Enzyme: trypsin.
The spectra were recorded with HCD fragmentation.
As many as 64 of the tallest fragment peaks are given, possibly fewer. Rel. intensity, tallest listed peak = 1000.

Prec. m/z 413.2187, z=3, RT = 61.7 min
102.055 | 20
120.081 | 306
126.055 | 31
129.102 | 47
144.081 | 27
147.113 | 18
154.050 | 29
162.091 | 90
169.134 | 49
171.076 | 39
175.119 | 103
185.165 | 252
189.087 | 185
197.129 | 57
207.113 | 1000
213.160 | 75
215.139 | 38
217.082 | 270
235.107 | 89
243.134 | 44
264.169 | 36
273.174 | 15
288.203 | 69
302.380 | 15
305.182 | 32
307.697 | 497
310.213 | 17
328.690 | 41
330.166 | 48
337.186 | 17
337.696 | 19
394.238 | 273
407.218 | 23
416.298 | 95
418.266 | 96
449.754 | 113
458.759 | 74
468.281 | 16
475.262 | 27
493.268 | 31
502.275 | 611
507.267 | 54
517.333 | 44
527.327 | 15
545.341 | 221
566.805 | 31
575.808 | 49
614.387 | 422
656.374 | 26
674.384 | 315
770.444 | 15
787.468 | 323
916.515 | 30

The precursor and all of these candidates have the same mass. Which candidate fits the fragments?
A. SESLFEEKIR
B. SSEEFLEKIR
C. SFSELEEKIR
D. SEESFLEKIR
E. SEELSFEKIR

C: SFSELEEKIR.

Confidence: 99%
Matched peaks: 207.11 = a2; 502.28 = y8++; 787.47 = y6; 674.38 = y5; 120.08 = Imm-F; 394.24 = y6++; 217.08 = int(SE); 545.34 = y4; 189.09 = int(SE-CO); 449.75 = y7-H2O++; 175.12 = y1; 416.30 = y3; 235.11 = b2; 458.76 = y7++; 288.20 = y2; 575.81 = y9++; 330.17 = int(SEL); 243.13 = int(EL); 328.69 = y5-H2O++; 215.14 = int(EL-CO); 264.17 = y4-H2O++; 493.27 = y8-H2O++; 566.81 = y9-H2O++; 916.52 = y7; 656.37 = y5-H2O; 407.22 = prec-H2O+++; 102.06 = Imm-E; 337.70 = y5++; 770.44 = y6-NH3; 273.17 = y4++; 527.33 = y4-H2O